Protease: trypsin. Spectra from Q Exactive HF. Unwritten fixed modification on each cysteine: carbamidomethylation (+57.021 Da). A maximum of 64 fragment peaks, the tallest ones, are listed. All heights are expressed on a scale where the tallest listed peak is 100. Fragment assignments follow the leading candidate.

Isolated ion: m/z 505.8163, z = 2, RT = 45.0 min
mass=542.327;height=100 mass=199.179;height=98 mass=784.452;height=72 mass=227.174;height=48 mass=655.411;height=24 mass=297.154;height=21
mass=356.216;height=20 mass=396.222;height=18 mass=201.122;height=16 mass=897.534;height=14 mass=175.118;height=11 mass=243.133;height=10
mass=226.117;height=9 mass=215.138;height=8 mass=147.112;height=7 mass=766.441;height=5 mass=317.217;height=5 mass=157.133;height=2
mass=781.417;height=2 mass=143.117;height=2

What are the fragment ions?
147.112: y1, 317.217: y3, 542.327: y5, 655.411: y6, 784.452: y7, 897.534: y8, 227.174: b2, 356.216: b3, 766.441: y7-H2O, 199.179: a2, 215.138: internal LE-CO, 226.117: internal PQ, 243.133: internal LE, 297.154: internal PQA, 396.222: internal PQAV

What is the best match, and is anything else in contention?
* LLEIPQAVK	high, 99%

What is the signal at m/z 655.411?
The ion at m/z 655.411 is y6, corresponding to the last 6 residues (IPQAVK), charge 1+.

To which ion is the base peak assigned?
That's y5 at m/z 542.327, in other words the last 5 residues (PQAVK), charge 1+.

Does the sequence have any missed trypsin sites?
No site was missed.